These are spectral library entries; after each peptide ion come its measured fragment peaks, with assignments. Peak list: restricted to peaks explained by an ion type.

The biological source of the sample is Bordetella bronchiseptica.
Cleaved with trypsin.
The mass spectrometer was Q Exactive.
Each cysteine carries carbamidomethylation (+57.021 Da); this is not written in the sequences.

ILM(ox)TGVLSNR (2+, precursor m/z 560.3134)
104.053 649 Imm-M
112.087 124 Imm-R-NH3
158.093 222 y1-NH3
175.119 801 y1
199.181 919 a2
227.176 391 b2
240.133 126 internal-TGV-H2O
258.145 150 internal-TGV
359.168 144 y3-NH3
376.194 323 y3
489.279 410 y4
588.346 255 y5
645.369 633 y6
746.418 999 y7
829.452 683 y8-CH4SO
893.451 302 y8
Match probability: 0.99

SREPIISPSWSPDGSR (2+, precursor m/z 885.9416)
112.087 54 Imm-R-NH3
158.092 77 y1-NH3
159.092 54 Imm-W
175.119 268 y1
183.149 119 internal-PI-CO
185.091 58 internal-SP
211.144 102 internal-PI
227.114 270 b2-NH3
244.141 178 b2
262.150 39 y2
301.160 38 y3-H2O
302.148 41 y3-NH3
319.172 999 y3
345.189 129 a3
356.157 70 b3-NH3
373.183 192 b3
453.209 71 b4-NH3
514.228 78 y5-NH3
531.253 73 y5
566.290 52 b5-NH3
583.316 37 b5
601.263 33 y6-NH3
618.287 41 y6
668.406 42 a6
696.409 71 b6
783.423 100 b7
876.935 49 parent-H2O^2
877.440 70 parent-NH3^2
967.534 32 b9
988.448 167 y9
1075.474 133 y10
1188.566 62 y11
1240.641 48 b11
1241.643 48 b11 13C
1398.701 98 y13
1399.703 109 y13 13C
1452.710 335 b13
1527.731 33 y14
Match probability: 0.99

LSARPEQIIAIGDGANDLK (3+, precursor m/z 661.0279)
101.071 94 Imm-Q
102.055 53 Imm-E
129.102 158 y1-H2O
130.086 75 y1-NH3
147.113 166 y1
157.133 306 internal-IA-CO
171.112 51 internal-IG
173.128 102 a2
185.128 169 internal-IA
199.180 140 internal-II-CO
201.123 95 b2
227.174 74 internal-II
230.077 108 internal-ND
244.165 48 a3
260.196 257 y2
301.114 70 internal-AND
343.158 47 internal-NDL
355.159 54 internal-PEQ
358.135 86 internal-DGAN
375.222 84 y3
391.710 232 b7^2
428.260 81 b4
448.253 218 b8^2
489.267 96 y4
560.302 57 y5
617.323 345 y6
654.360 116 b6
732.352 189 y7
754.420 66 a7
771.356 65 y8-H2O
772.349 63 y8-NH3
782.414 999 b7
789.372 828 y8
867.504 373 a8
895.497 908 b8
902.455 301 y9
973.492 355 y10
1008.576 143 b9
1051.623 157 a10
1079.622 395 b10
1086.575 62 y11
Match probability: 0.99

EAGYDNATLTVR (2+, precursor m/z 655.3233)
102.056 154 a1
112.088 35 Imm-R-NH3
136.076 999 Imm-Y
158.093 54 y1-NH3
173.092 289 a2
175.119 298 y1
183.077 419 b2-H2O
183.113 40 internal-TV-H2O
187.144 112 internal-TL-CO
193.097 276 internal-GY-CO
201.087 174 b2
201.123 46 internal-TV
215.139 56 internal-TL
221.091 45 internal-GY
230.078 38 internal-DN
240.099 107 b3-H2O
258.108 310 b3
274.187 60 y2
279.097 57 internal-YD
336.119 54 internal-GYD
358.210 43 y3-NH3
375.236 121 y3
488.321 123 y4
589.367 187 y5
660.404 155 y6
774.444 204 y7
872.448 69 y8-NH3
889.473 297 y8
1109.562 118 y10
Match probability: 0.99